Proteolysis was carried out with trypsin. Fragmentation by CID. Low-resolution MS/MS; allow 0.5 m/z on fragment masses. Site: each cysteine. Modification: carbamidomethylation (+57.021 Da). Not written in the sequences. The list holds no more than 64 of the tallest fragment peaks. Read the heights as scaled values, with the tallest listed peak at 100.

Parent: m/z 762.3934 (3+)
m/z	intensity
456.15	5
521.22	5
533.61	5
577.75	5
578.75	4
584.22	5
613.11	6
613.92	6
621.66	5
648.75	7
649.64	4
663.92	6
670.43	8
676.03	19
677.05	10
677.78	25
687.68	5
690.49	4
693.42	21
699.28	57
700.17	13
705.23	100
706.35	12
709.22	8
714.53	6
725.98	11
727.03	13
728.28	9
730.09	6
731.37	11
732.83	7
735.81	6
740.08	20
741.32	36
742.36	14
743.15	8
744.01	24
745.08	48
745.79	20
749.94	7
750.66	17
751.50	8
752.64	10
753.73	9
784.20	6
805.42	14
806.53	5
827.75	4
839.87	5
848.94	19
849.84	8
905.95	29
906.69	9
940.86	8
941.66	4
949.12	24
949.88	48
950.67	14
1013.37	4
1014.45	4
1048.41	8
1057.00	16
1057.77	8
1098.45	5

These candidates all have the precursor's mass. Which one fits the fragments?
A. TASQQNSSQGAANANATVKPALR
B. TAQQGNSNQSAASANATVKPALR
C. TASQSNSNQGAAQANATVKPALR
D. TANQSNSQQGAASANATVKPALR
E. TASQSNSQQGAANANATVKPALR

The answer is TASQSNSQQGAANANATVKPALR, option E. b and y ion matches: 12 for A, 7 for B, 11 for C, 7 for D and 16 for E.

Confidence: almost certain, 99%
Fragment assignments:
- 456.15: y(4)+
- 577.75: y(11)++
- 677.78: y(14)++ +GAA
- 741.32: y(15)++ +Q
- 805.42: y(16)++ +Q
- 848.94: y(17)++ +S
- 905.95: y(18)++ +N
- 949.88: y(19)++ +S
- 1057.00: y(21)++ +SQ
- 705.23: y(21)+++